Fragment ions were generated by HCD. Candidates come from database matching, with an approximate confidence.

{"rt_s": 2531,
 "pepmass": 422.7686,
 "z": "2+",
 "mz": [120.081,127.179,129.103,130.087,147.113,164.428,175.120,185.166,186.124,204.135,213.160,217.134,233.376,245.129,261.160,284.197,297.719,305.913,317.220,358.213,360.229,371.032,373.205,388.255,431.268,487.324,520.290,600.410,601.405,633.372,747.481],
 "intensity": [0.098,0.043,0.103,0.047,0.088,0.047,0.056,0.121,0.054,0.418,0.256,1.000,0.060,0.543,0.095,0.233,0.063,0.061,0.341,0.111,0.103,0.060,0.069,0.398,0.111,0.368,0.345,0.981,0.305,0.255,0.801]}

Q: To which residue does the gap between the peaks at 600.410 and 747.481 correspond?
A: The residue mass of phenylalanine (F) is 147.068, which matches the gap of 147.071.

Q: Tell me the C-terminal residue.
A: Lysine, written K.

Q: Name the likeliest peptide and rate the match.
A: PFLVALGK - high

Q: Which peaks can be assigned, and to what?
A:
Imm-F 120.081
y1-H2O 129.103
y1-NH3 130.087
y1 147.113
int. LV-CO 185.166
y2-H2O 186.124
y2 204.135
int. LV 213.160
a2 217.134
b2 245.129
int. FL 261.160
int. LVA 284.197
y3 317.220
b3 358.213
int. FLV 360.229
y4 388.255
int. FLVA 431.268
y5 487.324
y6 600.410
y7 747.481

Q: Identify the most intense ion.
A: The peak at m/z 217.134 comes from a2, that is, the first 2 residues (PF), charge 1+, minus CO.